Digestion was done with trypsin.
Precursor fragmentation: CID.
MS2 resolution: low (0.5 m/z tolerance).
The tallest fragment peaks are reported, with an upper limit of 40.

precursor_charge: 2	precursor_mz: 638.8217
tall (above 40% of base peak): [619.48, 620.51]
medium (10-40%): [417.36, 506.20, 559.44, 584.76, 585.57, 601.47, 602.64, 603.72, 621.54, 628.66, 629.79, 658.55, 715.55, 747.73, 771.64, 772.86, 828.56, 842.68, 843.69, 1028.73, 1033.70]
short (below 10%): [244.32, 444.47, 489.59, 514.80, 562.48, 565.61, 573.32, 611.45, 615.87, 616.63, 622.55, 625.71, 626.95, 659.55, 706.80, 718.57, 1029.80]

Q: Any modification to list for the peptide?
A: Yes, report carbamidomethylation on E3.

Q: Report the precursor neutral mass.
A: The expression (m/z − 1.00728) × 2 evaluates to 1275.629 Da.

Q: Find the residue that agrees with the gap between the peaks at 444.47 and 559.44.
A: The observed gap, 114.97, agrees with the residue mass of aspartate (D), 115.03.

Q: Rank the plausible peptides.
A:
* FTE[+57.0215]AIVDAEPK	90%

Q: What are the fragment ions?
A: y2 244.32, b3-H2O 417.36, y4 444.47, y5 559.44, y10++ 565.61, b5-H2O 601.47, b5 619.48, b5 M+1 620.51, y6 658.55, y6 M+1 659.55, b6 718.57, y7 771.64, y8 842.68, y8 M+1 843.69, y9 1028.73, y9 M+1 1029.80, b9 1033.70

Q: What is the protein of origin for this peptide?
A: Target of Nesh-SH3 (ABI3BP, Q7Z7G0), residues 81 to 91.

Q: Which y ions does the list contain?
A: y2, y4, y5, y6, y7, y8, y9 and y10.

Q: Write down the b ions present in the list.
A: b5, b6 and b9.

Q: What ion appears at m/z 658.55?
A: The annotation at m/z 658.55 is y6, which stands for the last 6 residues (VDAEPK), charge 1+.